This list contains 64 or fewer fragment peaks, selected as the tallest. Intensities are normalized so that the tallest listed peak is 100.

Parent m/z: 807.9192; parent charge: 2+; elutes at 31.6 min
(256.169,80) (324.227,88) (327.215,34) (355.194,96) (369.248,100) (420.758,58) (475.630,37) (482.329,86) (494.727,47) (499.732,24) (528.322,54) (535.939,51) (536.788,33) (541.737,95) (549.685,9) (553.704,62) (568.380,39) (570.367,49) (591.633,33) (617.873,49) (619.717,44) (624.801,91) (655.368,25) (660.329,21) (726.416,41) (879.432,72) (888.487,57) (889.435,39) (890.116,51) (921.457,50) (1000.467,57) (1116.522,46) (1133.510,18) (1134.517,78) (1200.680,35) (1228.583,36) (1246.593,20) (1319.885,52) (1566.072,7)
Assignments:
ion	m/z
b4	369.248
b5	482.329
b7	726.416
y7	889.435
y8-H2O	1000.467
y9	1133.510
y10-H2O	1228.583
y10	1246.593
Proposed sequence: ALIALDELHEAYEK
ID confidence: 0.60
Neutral mass: 1613.824 Da

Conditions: The sample was obtained from Nicotiana benthamiana. Sample details: material: leaf; treatment: TurboID-EYFP-p14 (bait); extract: streptavidin enrichment of biotinylated proteins; dose: 200 µM biotin; time: 40 h post-infiltration plus 6 h biotin; method: timsTOF Pro 2, DDA. The protease here was trypsin.